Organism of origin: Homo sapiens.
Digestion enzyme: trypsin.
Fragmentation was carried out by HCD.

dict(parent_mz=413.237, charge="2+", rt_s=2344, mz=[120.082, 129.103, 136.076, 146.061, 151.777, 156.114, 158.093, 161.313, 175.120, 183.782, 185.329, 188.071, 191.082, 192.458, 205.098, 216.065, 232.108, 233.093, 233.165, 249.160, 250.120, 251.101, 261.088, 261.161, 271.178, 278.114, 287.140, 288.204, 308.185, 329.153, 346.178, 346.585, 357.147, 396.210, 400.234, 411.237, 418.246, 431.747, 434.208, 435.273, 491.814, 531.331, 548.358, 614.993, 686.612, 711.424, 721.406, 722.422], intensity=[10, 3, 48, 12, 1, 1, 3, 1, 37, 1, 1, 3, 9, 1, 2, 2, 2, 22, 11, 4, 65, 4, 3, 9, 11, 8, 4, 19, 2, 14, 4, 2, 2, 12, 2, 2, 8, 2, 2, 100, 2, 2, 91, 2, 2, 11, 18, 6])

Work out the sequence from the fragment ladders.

With m/z 413.237 and charge 2+, the precursor has a neutral mass of 824.459 Da.

y ions read from the C-terminal end; the starting point is water plus a proton (19.018):
y1 175.120: +156.102 = R
y2 288.204: +113.084 = L/I
y3 435.273: +147.069 = F
y4 548.358: +113.085 = L/I
y5 711.424: +163.066 = Y
Gap between the last y ion and the whole peptide (MH+): 114.04 = N

The sequence assigned to this spectrum is NYIFLR, and its computed mass is 824.454 Da. Note that the steps do not separate L from I.

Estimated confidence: confident
Annotation: 120.08: F immonium, 136.08: Y immonium, 158.09: y1-NH3, 175.12: y1, 233.17: int(IF-CO), 250.12: a2, 261.09: b2-NH3, 261.16: int(IF), 271.18: y2-NH3, 278.11: b2, 288.20: y2, 418.25: y3-NH3, 435.27: y3, 531.33: y4-NH3, 548.36: y4, 711.42: y5